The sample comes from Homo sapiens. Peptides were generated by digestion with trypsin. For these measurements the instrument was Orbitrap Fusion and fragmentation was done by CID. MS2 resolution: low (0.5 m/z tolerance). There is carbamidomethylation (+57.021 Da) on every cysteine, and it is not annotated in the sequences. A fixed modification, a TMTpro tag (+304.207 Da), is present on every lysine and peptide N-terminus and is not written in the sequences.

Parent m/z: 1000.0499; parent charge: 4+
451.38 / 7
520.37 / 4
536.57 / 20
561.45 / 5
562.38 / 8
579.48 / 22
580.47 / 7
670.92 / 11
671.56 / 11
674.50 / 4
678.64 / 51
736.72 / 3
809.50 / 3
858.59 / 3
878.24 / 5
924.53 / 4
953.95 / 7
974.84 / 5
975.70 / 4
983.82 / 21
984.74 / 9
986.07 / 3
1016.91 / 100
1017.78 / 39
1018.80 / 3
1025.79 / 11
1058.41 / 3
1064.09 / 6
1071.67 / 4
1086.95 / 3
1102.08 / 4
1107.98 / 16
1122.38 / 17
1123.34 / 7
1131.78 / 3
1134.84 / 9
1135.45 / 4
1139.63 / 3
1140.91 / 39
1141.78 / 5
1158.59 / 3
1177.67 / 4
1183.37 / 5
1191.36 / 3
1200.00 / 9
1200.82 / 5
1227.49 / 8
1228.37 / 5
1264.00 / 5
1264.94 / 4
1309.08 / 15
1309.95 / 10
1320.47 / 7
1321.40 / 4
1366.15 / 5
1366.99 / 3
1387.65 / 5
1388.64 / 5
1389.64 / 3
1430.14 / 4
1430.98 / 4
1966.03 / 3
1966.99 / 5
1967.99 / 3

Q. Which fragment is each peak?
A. 451.38 is y1 | 579.48 is y2 | 678.64 is y3 | 809.50 is y4 | 924.53 is y5 | 1025.79 is y6 | 1139.63 is y7 | 878.24 is y12^2 | 1966.03 is y14 | 983.82 is y14^2 | 1200.00 is y15^2 | 1264.00 is y16^2 | 1320.47 is y17^2 | 520.37 is b2 | 858.59 is b5 | 1071.67 is b7 | 536.57 is b7^2 | 1158.59 is b8 | 1016.91 is b13^2 | 1122.38 is b15^2 | 1227.49 is b17^2 | 1309.08 is b18^2 | 1366.15 is b19^2 | 1430.14 is b20^2 | 562.38 is y2-NH3 | 1140.91 is b8-H2O | 580.47 is y2 M+1

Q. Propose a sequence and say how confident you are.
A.
#1 SQPLQNVSTVLQKPNPLYNQNTDMVQK	99%